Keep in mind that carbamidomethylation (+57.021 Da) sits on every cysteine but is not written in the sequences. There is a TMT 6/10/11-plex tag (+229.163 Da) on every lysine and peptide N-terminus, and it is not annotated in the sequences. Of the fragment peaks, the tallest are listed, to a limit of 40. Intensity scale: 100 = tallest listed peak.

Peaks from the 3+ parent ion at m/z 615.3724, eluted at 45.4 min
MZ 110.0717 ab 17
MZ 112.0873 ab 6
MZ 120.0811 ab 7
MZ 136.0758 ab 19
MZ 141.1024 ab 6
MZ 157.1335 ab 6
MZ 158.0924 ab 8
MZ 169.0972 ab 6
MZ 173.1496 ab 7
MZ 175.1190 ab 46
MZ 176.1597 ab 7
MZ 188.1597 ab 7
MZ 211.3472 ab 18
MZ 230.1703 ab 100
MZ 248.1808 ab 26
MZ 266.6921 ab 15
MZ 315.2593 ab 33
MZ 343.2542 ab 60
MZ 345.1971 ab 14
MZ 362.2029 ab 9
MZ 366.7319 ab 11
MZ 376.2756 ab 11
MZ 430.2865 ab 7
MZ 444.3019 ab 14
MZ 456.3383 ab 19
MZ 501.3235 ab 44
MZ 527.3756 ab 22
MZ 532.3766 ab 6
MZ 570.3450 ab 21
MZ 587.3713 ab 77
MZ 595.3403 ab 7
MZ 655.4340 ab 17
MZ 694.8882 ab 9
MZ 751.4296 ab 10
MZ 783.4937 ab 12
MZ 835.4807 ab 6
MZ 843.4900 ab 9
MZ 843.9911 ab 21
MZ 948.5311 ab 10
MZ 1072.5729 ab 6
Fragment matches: 175.1190: y1, 532.3766: y2, 266.6921: y2++, 366.7319: y4++, 948.5311: y6, 595.3403: y8++, 694.8882: y10++, 751.4296: y11++, 343.2542: b1, 456.3383: b2, 527.3756: b3, 655.4340: b4, 783.4937: b5, 158.0924: y1-NH3, 843.4900: y5-H2O, 315.2593: a1, 112.0873: immonium R-NH3, 230.1703: whole tag
ID: LLAQQLSEAEKR
Probability correct: 99%
Calculated monoisotopic mass: 1843.0933 Da; Precursor mass error: +1.1 ppm; Bond coverage: 9 of 11; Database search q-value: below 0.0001; Neutral mass: 1843.095 Da

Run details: Sample origin: Synechococcus elongatus PCC 7942 = FACHB-805. Sample conditions: strain: PCC 7942. The digestion used trypsin. Mass spectrometer used: Q Exactive HF.